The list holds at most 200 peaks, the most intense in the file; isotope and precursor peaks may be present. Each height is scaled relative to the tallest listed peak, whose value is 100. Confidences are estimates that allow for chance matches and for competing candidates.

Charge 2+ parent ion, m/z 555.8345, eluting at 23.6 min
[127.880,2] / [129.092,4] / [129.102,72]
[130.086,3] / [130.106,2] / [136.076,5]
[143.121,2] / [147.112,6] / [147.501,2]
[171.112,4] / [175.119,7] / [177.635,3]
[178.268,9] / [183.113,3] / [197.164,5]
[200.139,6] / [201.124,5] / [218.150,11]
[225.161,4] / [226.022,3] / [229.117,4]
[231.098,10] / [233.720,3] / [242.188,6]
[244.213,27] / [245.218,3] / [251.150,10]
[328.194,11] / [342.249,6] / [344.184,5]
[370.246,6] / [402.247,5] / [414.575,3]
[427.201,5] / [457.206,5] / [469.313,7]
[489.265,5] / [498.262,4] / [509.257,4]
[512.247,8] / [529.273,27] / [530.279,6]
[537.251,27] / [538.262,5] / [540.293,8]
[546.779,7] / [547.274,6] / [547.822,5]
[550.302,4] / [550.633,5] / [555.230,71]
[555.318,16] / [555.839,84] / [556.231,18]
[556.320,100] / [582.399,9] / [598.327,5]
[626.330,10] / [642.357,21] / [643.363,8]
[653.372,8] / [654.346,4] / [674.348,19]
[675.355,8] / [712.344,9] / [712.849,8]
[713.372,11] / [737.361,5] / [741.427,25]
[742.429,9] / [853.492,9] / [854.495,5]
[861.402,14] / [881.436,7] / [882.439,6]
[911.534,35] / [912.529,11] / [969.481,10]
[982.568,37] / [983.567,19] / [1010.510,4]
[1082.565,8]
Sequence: KAGLVIPQER (prob. 99%)
Modifications: none; Molecular formula: C49H87N15O14; Theoretical neutral mass: 1109.6557 Da; Bond coverage: 6 of 9; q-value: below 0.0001; Protein match: Large ribosomal subunit protein mL45 (Mrpl45, Q9D0Q7); Protein positions: 62-71
Annotated peaks: 555.839: p++ | 982.568: y9 | 911.534: y8 | 529.273: y4 | 741.427: y6 | 642.357: y5 | 983.567: y9 iso1 | 912.529: y8 iso1 | 582.399: b6 | 742.429: y6 iso1 | 643.363: y5 iso1 | 512.247: y4-NH3 | 175.119: y1 | 469.313: b5 | 200.139: b2 | 370.246: b4 | 342.249: a4 | 530.279: y4 iso1 | 183.113: b2-NH3

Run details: The sample was sourced from Mus musculus. Protease for the digest: trypsin. Acquisition details: instrument Orbitrap Fusion Lumos, fragmentation HCD.